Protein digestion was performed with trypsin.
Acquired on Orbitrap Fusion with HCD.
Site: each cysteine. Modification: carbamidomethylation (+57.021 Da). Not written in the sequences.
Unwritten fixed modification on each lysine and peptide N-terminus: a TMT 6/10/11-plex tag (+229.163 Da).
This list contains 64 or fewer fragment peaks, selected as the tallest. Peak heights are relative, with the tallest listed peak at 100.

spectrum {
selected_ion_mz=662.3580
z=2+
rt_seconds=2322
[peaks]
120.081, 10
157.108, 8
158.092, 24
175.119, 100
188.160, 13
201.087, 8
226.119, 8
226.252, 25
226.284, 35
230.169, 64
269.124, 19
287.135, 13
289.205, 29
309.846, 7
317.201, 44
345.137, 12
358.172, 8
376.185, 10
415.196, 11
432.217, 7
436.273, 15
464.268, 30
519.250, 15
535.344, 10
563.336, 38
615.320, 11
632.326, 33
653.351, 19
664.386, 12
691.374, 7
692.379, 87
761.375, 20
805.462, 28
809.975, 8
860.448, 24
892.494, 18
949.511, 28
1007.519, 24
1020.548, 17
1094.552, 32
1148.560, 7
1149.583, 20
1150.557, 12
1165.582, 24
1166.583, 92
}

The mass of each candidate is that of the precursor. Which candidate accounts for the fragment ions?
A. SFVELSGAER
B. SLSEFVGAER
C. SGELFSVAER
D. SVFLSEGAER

Candidate A. Matched b and y ions: 16 for A, 8 for B, 6 for C and 10 for D.

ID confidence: 99%
Peak identities: 120.081 -> imm. F | 157.108 -> y1-H2O | 158.092 -> y1-NH3 | 175.119 -> y1 | 201.087 -> int. AE | 230.169 -> cleaved tag | 287.135 -> y2-NH3 | 289.205 -> a1 | 317.201 -> b1 | 345.137 -> int. SGAE | 358.172 -> y3-NH3 | 376.185 -> int. FVE | 415.196 -> y4-NH3 | 432.217 -> y4 | 436.273 -> a2 | 464.268 -> b2 | 519.250 -> y5 | 535.344 -> a3 | 563.336 -> b3 | 632.326 -> y6 | 653.351 -> precursor-H2O++ | 664.386 -> a4 | 692.379 -> b4 | 761.375 -> y7 | 805.462 -> b5 | 860.448 -> y8 | 892.494 -> b6 | 949.511 -> b7 | 1007.519 -> y9 | 1020.548 -> b8 | 1149.583 -> b9